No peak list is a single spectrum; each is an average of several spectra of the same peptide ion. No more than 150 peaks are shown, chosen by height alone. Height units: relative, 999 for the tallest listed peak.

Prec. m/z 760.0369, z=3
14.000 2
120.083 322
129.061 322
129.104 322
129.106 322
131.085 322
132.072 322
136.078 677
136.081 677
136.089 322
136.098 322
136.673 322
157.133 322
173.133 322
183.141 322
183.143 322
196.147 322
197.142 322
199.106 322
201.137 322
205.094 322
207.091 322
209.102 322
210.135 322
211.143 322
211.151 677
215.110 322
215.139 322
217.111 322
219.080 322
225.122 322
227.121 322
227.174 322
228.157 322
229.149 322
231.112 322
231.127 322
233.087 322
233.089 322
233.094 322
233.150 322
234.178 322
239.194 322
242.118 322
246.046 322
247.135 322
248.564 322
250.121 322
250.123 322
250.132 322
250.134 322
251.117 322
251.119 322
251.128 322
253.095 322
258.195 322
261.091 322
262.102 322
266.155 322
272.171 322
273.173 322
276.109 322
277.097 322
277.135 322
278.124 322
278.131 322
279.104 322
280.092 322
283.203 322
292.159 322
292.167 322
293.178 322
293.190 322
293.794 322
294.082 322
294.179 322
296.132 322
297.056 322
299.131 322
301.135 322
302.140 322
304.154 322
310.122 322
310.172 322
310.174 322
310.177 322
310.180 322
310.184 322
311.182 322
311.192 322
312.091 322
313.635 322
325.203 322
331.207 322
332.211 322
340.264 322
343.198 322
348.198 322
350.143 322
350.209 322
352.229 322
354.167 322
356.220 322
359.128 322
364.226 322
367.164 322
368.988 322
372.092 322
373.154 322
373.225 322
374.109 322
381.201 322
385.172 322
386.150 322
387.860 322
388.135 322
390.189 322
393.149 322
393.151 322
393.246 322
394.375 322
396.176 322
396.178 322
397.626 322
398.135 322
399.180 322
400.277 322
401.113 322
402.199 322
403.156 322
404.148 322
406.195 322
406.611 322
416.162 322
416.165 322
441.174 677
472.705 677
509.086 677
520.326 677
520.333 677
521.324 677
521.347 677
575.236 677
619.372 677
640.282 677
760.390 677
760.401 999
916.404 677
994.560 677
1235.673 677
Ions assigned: 310.177 y2 +YK, 520.326 y4 +PL, 619.372 y5 +V, 310.184 y5^2+, 994.560 y8 +DM(+15.99)L, 1235.673 y10 +IQ, 278.124 b2 +NY, 441.174 b3 +Y, 404.148 b6^2+ +HDN, 472.705 b7^2+ +H, 129.104 y1-H2O, 292.167 y2-H2O, 261.091 b2-NH3, 250.121 a2, 136.078 immonium Y
Call: NYYHDNHVIQDM(+15.99)LVPLYK
ID confidence: highly likely, 90%
Molecular formula: C104H152N26O30S | Calculated mass: 2277.0888 Da | Backbone bonds with an ion: 9 of 17 | Residues whose order the peaks leave open: N1-Y2, H4-N6, I9-Q10, D11-L13, P15-L16, Y17-K18

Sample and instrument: Organism of origin: Zea mays. The method of fragmentation was CID.